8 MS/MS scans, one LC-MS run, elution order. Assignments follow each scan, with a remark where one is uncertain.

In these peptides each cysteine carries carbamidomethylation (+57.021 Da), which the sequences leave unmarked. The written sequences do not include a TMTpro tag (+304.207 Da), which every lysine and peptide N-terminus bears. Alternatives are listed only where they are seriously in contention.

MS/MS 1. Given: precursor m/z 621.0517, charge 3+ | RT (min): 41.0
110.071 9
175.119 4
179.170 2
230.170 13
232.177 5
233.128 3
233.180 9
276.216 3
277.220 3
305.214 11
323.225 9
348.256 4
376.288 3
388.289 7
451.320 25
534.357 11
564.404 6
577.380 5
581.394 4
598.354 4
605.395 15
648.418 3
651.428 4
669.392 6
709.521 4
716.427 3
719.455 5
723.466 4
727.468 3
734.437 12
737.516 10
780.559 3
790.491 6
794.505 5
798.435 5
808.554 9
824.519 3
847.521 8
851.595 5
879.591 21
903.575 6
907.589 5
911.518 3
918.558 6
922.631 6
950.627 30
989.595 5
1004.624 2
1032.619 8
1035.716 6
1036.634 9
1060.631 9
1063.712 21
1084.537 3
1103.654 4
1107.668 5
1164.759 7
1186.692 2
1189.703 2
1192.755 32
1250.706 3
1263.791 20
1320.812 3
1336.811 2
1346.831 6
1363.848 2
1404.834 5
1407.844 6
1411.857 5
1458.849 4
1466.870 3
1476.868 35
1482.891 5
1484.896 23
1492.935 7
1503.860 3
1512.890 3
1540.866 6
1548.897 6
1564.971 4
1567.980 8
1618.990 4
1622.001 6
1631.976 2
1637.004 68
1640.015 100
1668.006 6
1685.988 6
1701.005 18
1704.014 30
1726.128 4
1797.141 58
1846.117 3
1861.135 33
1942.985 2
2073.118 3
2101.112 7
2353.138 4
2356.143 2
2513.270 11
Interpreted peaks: tag ion (305.21) | y1+ (451.32) | y2-CH4SO+ (534.36) | y2+ (598.35) | y3-CH4SO+ (605.40) | y3+ (669.39) | a1+ (709.52) | y4-CH4SO+ (734.44) | b1+ (737.52) | a2+ (780.56) | y4+ (798.44) | b2+ (808.55) | y5-CH4SO+ (847.52) | a3+ (851.60) | b3+ (879.59) | y5+ (911.52) | y6-CH4SO+ (918.56) | a4+ (922.63) | b4+ (950.63) | y7-CH4SO+ (989.60) | a5+ (1035.72) | y8-CH4SO+ (1060.63) | b5+ (1063.71) | a6+ (1164.76) | b6+ (1192.76) | b7+ (1263.79) | b8-CH4SO+ (1346.83) | parent+ (1861.14)
Matches:
1. KAAALEAM[Oxidation]K (99%)

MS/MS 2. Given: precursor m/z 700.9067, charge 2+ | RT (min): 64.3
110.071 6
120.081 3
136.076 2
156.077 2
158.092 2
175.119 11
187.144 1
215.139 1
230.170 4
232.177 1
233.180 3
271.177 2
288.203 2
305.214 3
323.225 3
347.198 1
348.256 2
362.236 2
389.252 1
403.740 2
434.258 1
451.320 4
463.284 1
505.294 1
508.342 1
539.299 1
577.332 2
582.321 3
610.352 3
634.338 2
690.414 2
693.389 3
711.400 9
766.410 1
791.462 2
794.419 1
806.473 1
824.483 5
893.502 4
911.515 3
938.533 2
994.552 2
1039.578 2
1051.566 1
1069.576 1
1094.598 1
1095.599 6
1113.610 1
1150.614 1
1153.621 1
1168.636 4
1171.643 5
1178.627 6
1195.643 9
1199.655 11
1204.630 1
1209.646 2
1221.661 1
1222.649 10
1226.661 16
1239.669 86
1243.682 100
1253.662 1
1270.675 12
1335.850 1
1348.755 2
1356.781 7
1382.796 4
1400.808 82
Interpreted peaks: F immonium (120.08) | y1-NH3+ (158.09) | y1+ (175.12) | y2-NH3+ (271.18) | y2+ (288.20) | tag ion (305.21) | b1+ (362.24) | y3+ (389.25) | b2+ (463.28) | y5+ (577.33) | b3+ (610.35) | y6+ (690.41) | b4-H2O+ (693.39) | b4+ (711.40) | y7+ (791.46) | b5-H2O+ (806.47) | b5+ (824.48) | b6-H2O+ (893.50) | b6+ (911.52) | y8+ (938.53) | b7-H2O+ (994.55) | y9+ (1039.58) | b8-H2O+ (1095.60) | b8+ (1113.61) | parent+ (1400.81)
Matches:
1. GTFTLSTTLR (65%)
2. GTFTISTTLR (25%)

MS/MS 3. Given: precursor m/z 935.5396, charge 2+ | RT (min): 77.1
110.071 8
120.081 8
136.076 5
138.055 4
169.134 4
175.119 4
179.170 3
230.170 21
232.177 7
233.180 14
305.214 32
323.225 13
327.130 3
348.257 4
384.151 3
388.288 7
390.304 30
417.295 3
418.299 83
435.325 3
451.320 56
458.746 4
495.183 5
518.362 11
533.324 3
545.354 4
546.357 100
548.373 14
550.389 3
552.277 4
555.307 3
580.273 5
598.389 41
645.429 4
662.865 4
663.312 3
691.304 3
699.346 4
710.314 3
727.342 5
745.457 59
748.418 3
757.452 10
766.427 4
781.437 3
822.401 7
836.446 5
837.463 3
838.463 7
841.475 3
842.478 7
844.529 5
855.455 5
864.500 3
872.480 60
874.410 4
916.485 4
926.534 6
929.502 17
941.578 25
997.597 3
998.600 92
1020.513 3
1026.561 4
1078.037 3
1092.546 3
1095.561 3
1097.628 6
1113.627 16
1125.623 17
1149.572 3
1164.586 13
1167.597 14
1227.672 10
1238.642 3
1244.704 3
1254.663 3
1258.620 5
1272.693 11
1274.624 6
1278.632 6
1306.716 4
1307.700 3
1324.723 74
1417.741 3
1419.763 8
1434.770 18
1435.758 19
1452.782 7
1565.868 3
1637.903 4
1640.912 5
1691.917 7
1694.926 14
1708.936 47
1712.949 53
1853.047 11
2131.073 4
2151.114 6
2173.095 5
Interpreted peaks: F immonium (120.08) | tag ion (305.21) | internal-PND (327.13) | internal-PNDG (384.15) | a1+ (390.30) | b1+ (418.30) | y1+ (451.32) | a2+ (518.36) | b2+ (546.36) | internal-PNDGPV (580.27) | y2+ (598.39) | y9++ (662.87) | y3+ (745.46) | b4+ (757.45) | y4+ (844.53) | b5-NH3+ (855.46) | b5+ (872.48) | parent-H2O++ (926.53) | b6+ (929.50) | y5+ (941.58) | y6+ (998.60) | b7+ (1026.56) | a8+ (1097.63) | y7+ (1113.63) | b8+ (1125.62) | y8+ (1227.67) | a9+ (1244.70) | b9+ (1272.69) | y9-H2O+ (1306.72) | y9-NH3+ (1307.70) | y9+ (1324.72) | b10+ (1419.76) | y10-H2O+ (1434.77) | y10-NH3+ (1435.76) | y10+ (1452.78)
Matches:
1. IQPNDGPVFFK (99%)

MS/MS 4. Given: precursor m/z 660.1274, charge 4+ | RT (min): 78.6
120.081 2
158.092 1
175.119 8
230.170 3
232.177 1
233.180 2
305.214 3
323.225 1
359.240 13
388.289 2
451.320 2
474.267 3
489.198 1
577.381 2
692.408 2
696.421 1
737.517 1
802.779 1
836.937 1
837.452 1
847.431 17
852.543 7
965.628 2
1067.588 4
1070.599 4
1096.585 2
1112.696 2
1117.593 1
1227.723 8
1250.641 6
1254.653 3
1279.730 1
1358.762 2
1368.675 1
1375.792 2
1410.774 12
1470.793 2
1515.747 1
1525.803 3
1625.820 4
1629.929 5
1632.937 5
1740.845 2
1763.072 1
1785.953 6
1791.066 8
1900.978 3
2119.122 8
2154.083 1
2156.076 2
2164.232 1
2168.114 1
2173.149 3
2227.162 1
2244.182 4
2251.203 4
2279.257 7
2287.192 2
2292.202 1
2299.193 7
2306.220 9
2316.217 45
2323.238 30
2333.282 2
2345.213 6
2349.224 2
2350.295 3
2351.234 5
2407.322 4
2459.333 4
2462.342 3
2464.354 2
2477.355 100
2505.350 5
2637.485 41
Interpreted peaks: F immonium (120.08) | y1-NH3+ (158.09) | y1+ (175.12) | tag ion (305.21) | y3+ (359.24) | y4+ (474.27) | internal-PFED (489.20) | b1+ (737.52) | y11++ (836.94) | y7+ (847.43) | b2+ (852.54) | b3+ (965.63) | b4+ (1112.70) | b5+ (1227.72) | y8+ (1279.73) | b6+ (1358.76) | y9+ (1410.77) | y10+ (1525.80) | a7+ (1763.07) | y12+ (1785.95) | b7+ (1791.07) | y13+ (1900.98) | b10+ (2164.23) | b11+ (2279.26) | b12-NH3+ (2333.28) | b12+ (2350.30) | parent+ (2637.49)
Matches:
1. KDLFDMKPFEDALR (99%)

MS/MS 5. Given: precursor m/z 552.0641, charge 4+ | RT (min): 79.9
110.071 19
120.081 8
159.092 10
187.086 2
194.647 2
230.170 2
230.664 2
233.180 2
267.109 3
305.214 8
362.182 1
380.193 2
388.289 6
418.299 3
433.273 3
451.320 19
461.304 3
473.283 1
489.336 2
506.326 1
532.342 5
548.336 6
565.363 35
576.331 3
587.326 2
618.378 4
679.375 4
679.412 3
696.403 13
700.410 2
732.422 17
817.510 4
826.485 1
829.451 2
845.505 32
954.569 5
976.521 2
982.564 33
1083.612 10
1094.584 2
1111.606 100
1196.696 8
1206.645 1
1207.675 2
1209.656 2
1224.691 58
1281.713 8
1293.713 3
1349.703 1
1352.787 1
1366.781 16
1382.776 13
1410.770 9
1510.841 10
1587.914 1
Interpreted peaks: H immonium (110.07) | W immonium (159.09) | internal-HE (267.11) | tag ion (305.21) | internal-IHE-H2O (362.18) | internal-IHE (380.19) | b1+ (418.30) | y1+ (451.32) | b2+ (489.34) | y2-NH3+ (548.34) | y2+ (565.36) | b3+ (618.38) | y3-NH3+ (679.38) | y3+ (696.40) | b4+ (732.42) | a5+ (817.51) | b5+ (845.51) | a6+ (954.57) | b6+ (982.56) | a7+ (1083.61) | b7-NH3+ (1094.58) | b7+ (1111.61) | a8+ (1196.70) | y7-NH3+ (1206.65) | b8-NH3+ (1207.68) | b8+ (1224.69) | a9+ (1382.78) | b9+ (1410.77)
Matches:
1. LAENIHELWVMNK (99%)

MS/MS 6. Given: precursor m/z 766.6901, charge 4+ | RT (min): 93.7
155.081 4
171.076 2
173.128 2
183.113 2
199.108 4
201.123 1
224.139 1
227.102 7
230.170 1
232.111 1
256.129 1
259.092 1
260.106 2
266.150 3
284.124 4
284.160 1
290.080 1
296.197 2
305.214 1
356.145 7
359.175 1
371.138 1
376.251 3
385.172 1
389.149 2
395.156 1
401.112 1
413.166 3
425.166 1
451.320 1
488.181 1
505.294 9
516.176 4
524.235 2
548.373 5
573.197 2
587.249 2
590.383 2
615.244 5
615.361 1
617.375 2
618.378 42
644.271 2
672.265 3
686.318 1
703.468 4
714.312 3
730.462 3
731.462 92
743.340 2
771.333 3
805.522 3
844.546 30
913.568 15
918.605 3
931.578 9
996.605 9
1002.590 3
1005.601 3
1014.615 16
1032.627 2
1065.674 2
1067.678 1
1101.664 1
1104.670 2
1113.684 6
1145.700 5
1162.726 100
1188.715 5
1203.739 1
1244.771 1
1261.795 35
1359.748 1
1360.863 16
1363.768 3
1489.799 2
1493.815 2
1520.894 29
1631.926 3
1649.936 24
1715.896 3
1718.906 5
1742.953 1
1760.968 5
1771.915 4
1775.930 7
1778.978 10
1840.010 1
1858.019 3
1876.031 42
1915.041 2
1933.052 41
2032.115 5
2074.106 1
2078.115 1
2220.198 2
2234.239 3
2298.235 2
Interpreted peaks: internal-GP (155.08) | internal-IS-CO (173.13) | internal-IS-H2O (183.11) | internal-PE-CO (199.11) | internal-IS (201.12) | internal-PE (227.10) | internal-CV-CO (232.11) | internal-EE (259.09) | internal-CV (260.11) | internal-GPE (284.12) | internal-EC (290.08) | internal-VVP (296.20) | tag ion (305.21) | internal-PEE (356.15) | internal-CVV (359.18) | internal-ECV-H2O (371.14) | b1+ (376.25) | internal-ECV (389.15) | internal-GPEE (413.17) | y1+ (451.32) | b2+ (505.29) | internal-PEEC (516.18) | y2+ (548.37) | a3+ (590.38) | internal-PEECV (615.24) | internal-PFLTR (615.36) | b3+ (618.38) | a4+ (703.47) | internal-PEECVV (714.31) | b4+ (731.46) | y4+ (805.52) | b5+ (844.55) | b6-H2O+ (913.57) | y5+ (918.61) | b6+ (931.58) | b7-H2O+ (1014.62) | b7+ (1032.63) | y6+ (1065.67) | b8-H2O+ (1113.68) | y7-NH3+ (1145.70) | y7+ (1162.73) | b9+ (1188.72) | y8-NH3+ (1244.77) | y8+ (1261.80) | y9+ (1360.86) | y10+ (1520.89) | y11-H2O+ (1631.93) | y11+ (1649.94) | y12-H2O+ (1760.97) | y12+ (1778.98) | y13-H2O+ (1858.02) | y13+ (1876.03) | y14-H2O+ (1915.04) | y14+ (1933.05) | y15+ (2032.12) | y17+ (2220.20)
Matches:
1. AELLISTVGPEECVVPFLTRPK (99%)

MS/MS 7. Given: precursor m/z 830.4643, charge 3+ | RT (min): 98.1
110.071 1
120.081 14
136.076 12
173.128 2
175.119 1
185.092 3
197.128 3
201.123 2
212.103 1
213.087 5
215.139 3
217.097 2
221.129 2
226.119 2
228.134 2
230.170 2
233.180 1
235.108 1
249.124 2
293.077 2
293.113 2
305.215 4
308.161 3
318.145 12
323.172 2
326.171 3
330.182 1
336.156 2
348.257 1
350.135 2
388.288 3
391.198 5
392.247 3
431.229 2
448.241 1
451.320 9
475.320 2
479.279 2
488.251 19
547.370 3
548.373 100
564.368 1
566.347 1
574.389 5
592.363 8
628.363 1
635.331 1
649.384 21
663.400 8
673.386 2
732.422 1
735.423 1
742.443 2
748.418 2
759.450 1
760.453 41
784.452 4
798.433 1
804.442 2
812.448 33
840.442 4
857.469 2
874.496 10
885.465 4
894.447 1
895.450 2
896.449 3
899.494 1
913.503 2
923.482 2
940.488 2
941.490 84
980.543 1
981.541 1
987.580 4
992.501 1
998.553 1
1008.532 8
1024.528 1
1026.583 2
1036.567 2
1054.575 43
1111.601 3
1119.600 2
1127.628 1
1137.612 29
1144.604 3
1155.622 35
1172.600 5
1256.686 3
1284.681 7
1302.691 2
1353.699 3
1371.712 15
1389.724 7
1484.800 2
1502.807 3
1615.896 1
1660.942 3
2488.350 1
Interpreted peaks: F immonium (120.08) | Y immonium (136.08) | internal-SL-CO (173.13) | internal-PD-CO (185.09) | internal-IT-H2O (197.13) | internal-SL (201.12) | internal-NP (212.10) | internal-PD (213.09) | internal-IT (215.14) | internal-FS-H2O (217.10) | internal-TF-CO (221.13) | internal-LN (228.13) | internal-FS (235.11) | internal-TF (249.12) | internal-YE (293.11) | tag ion (305.22) | internal-TFS-H2O (318.15) | internal-TFS (336.16) | internal-GYE (350.14) | b1+ (392.25) | y1+ (451.32) | b2+ (479.28) | y2+ (548.37) | a3+ (564.37) | b3+ (592.36) | b4+ (649.38) | y3+ (663.40) | y4-H2O+ (742.44) | y4+ (760.45) | a5+ (784.45) | b5+ (812.45) | y5-NH3+ (857.47) | y5+ (874.50) | b6-H2O+ (923.48) | b6+ (941.49) | y6+ (987.58) | a7+ (1026.58) | b7-H2O+ (1036.57) | b7+ (1054.58) | a8+ (1127.63) | b8-H2O+ (1137.61) | b8+ (1155.62) | b9-H2O+ (1284.68) | b9+ (1302.69) | b10-H2O+ (1371.71) | b10+ (1389.72) | b11-H2O+ (1484.80) | b11+ (1502.81) | b12+ (1615.90)
Matches:
1. SSLGYEITFSLLNPDPK (99%)

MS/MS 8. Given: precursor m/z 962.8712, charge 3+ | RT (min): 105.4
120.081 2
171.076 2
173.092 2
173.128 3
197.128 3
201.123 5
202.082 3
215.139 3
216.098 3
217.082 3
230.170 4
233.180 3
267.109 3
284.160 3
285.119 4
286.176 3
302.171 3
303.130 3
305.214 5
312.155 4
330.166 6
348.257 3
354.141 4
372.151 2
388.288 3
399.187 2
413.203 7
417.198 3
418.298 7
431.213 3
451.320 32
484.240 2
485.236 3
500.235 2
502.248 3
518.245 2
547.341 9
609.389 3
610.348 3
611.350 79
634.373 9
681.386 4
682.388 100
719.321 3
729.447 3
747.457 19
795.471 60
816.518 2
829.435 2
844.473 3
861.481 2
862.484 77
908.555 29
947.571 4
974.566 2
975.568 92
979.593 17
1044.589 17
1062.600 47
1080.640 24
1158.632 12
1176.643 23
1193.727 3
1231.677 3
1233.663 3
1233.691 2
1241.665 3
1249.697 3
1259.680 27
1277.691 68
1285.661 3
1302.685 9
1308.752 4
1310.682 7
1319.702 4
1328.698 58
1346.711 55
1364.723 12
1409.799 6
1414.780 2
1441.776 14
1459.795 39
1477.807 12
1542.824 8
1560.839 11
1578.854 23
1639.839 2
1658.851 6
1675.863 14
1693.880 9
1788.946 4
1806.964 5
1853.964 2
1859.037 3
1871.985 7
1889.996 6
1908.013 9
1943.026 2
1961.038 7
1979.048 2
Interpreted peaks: internal-TA (173.09) | internal-SL-CO (173.13) | internal-IT-H2O (197.13) | internal-SL (201.12) | internal-SN (202.08) | internal-IT (215.14) | internal-NT (216.10) | internal-ES (217.08) | internal-TSI-H2O (284.16) | internal-SNT-H2O (285.12) | internal-ITA (286.18) | internal-TSI (302.17) | internal-SNT (303.13) | tag ion (305.21) | internal-ESL-H2O (312.16) | internal-ESL (330.17) | internal-SITD (417.20) | b1+ (418.30) | internal-TDIT (431.21) | y1+ (451.32) | b2+ (547.34) | y2+ (611.35) | b3+ (634.37) | y3+ (682.39) | b4-H2O+ (729.45) | b4+ (747.46) | y4+ (795.47) | b5-H2O+ (844.47) | b5+ (862.48) | y5+ (908.56) | a6+ (947.57) | b6+ (975.57) | y6+ (979.59) | b7-H2O+ (1044.59) | b7+ (1062.60) | y7+ (1080.64) | b8-H2O+ (1158.63) | b8+ (1176.64) | y8+ (1193.73) | a9+ (1249.70) | b9-H2O+ (1259.68) | b9+ (1277.69) | y9+ (1308.75) | b10-H2O+ (1346.71) | b10+ (1364.72) | y10+ (1409.80) | b11-H2O+ (1459.80) | b11+ (1477.81) | b12-H2O+ (1560.84) | b12+ (1578.85) | b13-H2O+ (1675.86) | b13+ (1693.88) | b14-H2O+ (1788.95) | b14+ (1806.96) | b15-H2O+ (1890.00) | b15+ (1908.01) | b16-H2O+ (1961.04) | b16+ (1979.05)
Matches:
1. LESLDISNTSITDITALLACK (99%)

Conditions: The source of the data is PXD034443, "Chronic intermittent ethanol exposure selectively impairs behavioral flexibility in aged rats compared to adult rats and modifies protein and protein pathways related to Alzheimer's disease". Sample origin: Rattus norvegicus. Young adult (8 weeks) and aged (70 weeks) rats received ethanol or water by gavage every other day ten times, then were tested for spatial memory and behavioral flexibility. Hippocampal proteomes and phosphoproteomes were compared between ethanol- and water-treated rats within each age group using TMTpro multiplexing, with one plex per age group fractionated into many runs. Experimental condition: material: hippocampus; time: aged (70 weeks old at start); tmt mix: ethanol gavage and water gavage rats; fraction: 12. Digestion was done with trypsin. Data were collected on Q Exactive HF.